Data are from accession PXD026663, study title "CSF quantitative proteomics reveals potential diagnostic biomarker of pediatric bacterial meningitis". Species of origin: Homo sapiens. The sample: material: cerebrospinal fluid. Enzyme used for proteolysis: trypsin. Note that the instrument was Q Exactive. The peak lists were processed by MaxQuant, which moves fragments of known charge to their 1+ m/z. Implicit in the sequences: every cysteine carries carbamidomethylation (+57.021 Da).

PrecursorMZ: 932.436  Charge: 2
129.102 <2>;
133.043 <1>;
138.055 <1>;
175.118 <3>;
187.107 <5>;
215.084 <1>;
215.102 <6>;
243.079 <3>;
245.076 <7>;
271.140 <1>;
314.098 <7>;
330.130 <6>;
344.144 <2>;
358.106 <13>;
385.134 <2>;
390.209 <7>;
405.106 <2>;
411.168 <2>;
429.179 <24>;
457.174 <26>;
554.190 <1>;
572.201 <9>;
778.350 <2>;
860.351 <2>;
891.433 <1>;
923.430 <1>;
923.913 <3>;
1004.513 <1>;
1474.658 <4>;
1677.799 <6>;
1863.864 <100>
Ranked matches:
1. ADRD(-18.01)QYELLCLDNTR 20%
2. AD(-18.01)RDQYELLCLDNTR 10%
3. ADRDQYE(-18.01)LLCLDNTR 10%
Observed mass: 1862.857 Da
Peak labels for the first candidate: 133.043 [Imm-C(cam)], 175.118 [y1], 390.209 [y3], 778.350 [y6], 860.351 [b7], 891.433 [y7], 923.430 [p-H2O²⁺], 923.913 [p-NH3²⁺], 1004.513 [y8], 1474.658 [b12], 1677.799 [y13], 1863.864 [p]